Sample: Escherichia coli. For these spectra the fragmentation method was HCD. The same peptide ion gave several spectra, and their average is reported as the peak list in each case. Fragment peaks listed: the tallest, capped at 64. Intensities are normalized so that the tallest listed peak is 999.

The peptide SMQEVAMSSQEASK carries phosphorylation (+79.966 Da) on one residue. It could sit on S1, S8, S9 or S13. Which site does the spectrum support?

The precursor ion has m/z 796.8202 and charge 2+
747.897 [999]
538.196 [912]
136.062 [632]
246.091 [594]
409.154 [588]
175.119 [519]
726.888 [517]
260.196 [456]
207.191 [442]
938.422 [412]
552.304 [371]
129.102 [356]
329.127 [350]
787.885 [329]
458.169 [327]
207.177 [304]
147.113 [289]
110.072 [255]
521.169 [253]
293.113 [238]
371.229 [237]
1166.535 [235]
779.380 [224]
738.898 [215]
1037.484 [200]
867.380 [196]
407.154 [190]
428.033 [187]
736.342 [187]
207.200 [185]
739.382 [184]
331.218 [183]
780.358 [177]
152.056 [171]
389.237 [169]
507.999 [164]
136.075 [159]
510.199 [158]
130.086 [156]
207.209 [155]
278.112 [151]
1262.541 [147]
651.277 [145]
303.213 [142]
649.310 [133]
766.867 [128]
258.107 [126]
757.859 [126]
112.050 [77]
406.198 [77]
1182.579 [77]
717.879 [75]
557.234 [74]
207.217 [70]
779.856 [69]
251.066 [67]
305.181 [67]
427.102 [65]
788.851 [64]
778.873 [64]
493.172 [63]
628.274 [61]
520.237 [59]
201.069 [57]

S1 accounts for y9 at 938.422, y10 at 1037.484 and y11 at 1166.535, which S8 cannot do. For y9 at 938.422, y10 at 1037.484 and y11 at 1166.535, S1 gives a match and placement on S9 gives none. The ions y9 at 938.422, y10 at 1037.484 and y11 at 1166.535 fit S1 and not S13. The site is S1, and the peptide is written S(ph)MQEVAMSSQEASK.

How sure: near certain, 99%
Peak identities: 938.422 is y9; 129.102 is y1-H2O; 329.127 is b3-H3PO4; 458.169 is b4-H3PO4; 147.113 is y1; 1166.535 is y11; 1037.484 is y10; 867.380 is y8; 736.342 is y7; 130.086 is y1-NH3; 649.310 is y6; 557.234 is b5-H3PO4; 305.181 is y3; 427.102 is b3; 628.274 is b6-H3PO4; 201.069 is b2-H3PO4